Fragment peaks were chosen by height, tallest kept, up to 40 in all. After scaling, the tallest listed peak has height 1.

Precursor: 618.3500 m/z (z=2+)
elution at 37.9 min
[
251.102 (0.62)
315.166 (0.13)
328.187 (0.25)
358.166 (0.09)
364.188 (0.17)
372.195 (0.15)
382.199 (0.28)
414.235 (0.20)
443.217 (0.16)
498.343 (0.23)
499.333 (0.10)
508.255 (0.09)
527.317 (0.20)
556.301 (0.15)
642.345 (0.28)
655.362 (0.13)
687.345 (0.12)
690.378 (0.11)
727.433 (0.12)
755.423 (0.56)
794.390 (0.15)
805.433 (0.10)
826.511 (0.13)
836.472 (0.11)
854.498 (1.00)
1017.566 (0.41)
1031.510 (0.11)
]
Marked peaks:
854.50 b8
251.10 int YS
755.42 b7
1017.57 b9
382.20 y3
642.35 b6
328.19 int DVL
414.24 b4
527.32 b5
364.19 y3-H2O
315.17 b3
727.43 a7
Assignment: AKDVLDLVYSL - 0.99
Monoisotopic mass: 1234.6809 Da | Mass error: +3.7 ppm | Backbone bonds with an ion: 7 of 10 | Measured neutral mass: 1234.685 Da

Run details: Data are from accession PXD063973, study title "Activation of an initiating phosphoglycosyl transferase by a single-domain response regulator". Origin (species): Myxococcus xanthus DK 1622. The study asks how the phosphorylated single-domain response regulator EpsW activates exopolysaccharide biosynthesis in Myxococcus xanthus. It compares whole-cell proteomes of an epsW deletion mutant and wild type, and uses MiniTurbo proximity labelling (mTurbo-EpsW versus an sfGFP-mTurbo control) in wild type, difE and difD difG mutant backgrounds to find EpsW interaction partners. Conditions of this sample: strain: DK1622 background; material: cells. Digested with trypsin. Spectra from Orbitrap Exploris 480, fragmentation method HCD.